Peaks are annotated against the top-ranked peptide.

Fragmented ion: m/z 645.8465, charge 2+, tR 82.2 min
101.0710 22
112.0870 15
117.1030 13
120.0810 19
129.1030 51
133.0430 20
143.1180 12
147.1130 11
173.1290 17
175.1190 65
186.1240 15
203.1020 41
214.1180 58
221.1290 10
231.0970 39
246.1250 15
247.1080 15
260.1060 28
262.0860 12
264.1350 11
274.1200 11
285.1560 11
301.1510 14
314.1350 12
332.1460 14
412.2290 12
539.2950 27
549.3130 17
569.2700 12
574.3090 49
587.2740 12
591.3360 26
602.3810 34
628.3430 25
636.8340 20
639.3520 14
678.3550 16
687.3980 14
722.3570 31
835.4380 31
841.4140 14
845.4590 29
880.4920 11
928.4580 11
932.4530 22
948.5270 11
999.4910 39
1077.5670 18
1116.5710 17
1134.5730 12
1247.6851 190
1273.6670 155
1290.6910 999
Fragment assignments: 175.12 y1 +R | 722.36 y7 | 835.44 y8 +I | 948.53 y9 +L | 1077.57 y10 +E | 539.30 y10++ | 214.12 b2 +VN | 1116.57 b11 | 186.12 a2 | 636.83 prec-H2O++ | 101.07 Imm-Q | 112.09 Imm-R-NH3
Plausible peptides:
#1 VNELIAAGQYGR: very likely, 90%
Calculated mass: 1289.6728 Da
Mass error: +4.4 ppm
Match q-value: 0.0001
Protein: Large ribosomal subunit protein bL21m (Mrpl21, A0A8I5ZYV7)

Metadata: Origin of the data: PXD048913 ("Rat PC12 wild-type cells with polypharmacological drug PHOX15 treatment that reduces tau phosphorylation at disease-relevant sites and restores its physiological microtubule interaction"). Source species: Rattus norvegicus. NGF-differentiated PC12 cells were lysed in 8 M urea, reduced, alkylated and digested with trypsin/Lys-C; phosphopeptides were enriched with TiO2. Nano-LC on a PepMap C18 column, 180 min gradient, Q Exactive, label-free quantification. Protease: trypsin. Mass spectrometer used: Q Exactive.